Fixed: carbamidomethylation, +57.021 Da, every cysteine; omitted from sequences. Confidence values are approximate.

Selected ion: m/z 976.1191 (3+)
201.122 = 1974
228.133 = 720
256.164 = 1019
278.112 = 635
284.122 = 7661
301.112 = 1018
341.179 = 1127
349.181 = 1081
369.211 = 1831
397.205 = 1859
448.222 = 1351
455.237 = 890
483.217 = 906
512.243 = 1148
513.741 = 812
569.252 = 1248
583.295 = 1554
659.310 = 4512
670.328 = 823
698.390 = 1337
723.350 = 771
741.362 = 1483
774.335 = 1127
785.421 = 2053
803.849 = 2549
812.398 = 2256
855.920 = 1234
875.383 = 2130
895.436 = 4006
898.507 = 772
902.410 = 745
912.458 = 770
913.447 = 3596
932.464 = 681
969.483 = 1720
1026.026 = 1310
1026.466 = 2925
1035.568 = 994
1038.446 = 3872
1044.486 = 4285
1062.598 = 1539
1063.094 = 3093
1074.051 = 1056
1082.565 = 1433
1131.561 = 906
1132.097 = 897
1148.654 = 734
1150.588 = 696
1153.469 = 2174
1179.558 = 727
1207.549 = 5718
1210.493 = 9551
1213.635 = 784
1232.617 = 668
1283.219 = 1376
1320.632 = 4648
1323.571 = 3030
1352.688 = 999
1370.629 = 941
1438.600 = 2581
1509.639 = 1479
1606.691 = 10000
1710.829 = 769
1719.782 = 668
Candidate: AFVHQSAATMYLPADIGDYTDFYSSR [very high]
Mods: none | Molecular formula: C132H188N32O42S | Calculated monoisotopic mass: 2925.3280 Da | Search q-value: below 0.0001 | Source protein: Fumarylacetoacetase (FAH, A0A671THW5) | Location: 124-149 | Organism: Sparus aurata
Annotation: internal PAD = 284.12, y3 = 349.18, internal LPAD = 397.21, b9-H2O 2+ = 448.22, b4 = 455.24, y4 = 512.24, b10-H2O 2+ = 513.74, internal PADIGD = 569.25, b5 = 583.30, y5 = 659.31, b6 = 670.33, b7-H2O = 723.35, b7 = 741.36, y6 = 774.34, y14 2+ = 803.85, b8 = 812.40, y7 = 875.38, b9-H2O = 895.44, b9 = 913.45, b19 2+ = 1026.47, y8 = 1038.45, b10 = 1044.49, y9 = 1153.47, a11 = 1179.56, b11 = 1207.55, y10 = 1210.49, b12 = 1320.63, y11 = 1323.57, y12 = 1438.60, y13 = 1509.64, y14 = 1606.69, y15 = 1719.78

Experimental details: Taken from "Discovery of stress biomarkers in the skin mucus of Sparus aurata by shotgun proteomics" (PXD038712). The sample analysed here came from Sparus aurata. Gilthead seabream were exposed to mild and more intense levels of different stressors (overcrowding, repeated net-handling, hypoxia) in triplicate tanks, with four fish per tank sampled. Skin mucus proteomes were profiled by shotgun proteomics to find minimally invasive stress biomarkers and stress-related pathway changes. Experimental condition: material: skin mucus; treatment: hypoxia. Protease: trypsin. The measurements were made on Q Exactive.